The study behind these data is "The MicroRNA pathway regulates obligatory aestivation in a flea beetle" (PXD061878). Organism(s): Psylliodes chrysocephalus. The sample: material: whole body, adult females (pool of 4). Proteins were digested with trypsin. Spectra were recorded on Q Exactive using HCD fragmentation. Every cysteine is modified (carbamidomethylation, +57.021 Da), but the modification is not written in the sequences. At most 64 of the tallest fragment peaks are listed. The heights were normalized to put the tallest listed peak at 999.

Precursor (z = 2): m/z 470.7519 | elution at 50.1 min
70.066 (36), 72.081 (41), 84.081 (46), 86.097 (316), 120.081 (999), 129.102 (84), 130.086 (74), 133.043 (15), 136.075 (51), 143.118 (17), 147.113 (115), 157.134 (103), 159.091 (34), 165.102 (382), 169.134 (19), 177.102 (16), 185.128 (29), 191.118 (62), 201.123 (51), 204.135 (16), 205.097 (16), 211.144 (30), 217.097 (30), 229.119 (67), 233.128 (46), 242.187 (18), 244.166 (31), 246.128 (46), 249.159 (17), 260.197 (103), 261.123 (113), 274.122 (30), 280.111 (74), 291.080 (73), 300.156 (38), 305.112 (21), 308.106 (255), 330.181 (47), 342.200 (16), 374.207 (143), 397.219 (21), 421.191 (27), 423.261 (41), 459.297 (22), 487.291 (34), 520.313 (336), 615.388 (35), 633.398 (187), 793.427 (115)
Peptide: FCLPYLK [99%]
Formula: C46H69N9O10S; Monoisotopic mass: 939.4888 Da; Bonds covered: 6 of 6; From protein: Uroporphyrinogen decarboxylase (PSYICH_LOCUS4546, A0A9P0CQX9); Observed mass: 939.489 Da
Fragment assignments: 147.113 y1, 260.197 y2, 423.261 y3, 520.313 y4, 633.398 y5, 793.427 y6, 397.219 y6²⁺, 308.106 b2, 421.191 b3, 129.102 y1-H2O, 130.086 y1-NH3, 242.187 y2-H2O, 280.111 a2, 211.144 int. LP, 233.128 int. PY-CO, 246.128 int. CL-CO, 261.123 int. PY, 274.122 int. CL, 374.207 int. LPY, 487.291 int. LPYL, 70.066 imm(P), 84.081 imm(K-NH3), 86.097 imm(L/I), 120.081 imm(F), 133.043 imm(C(cam)), 136.075 imm(Y)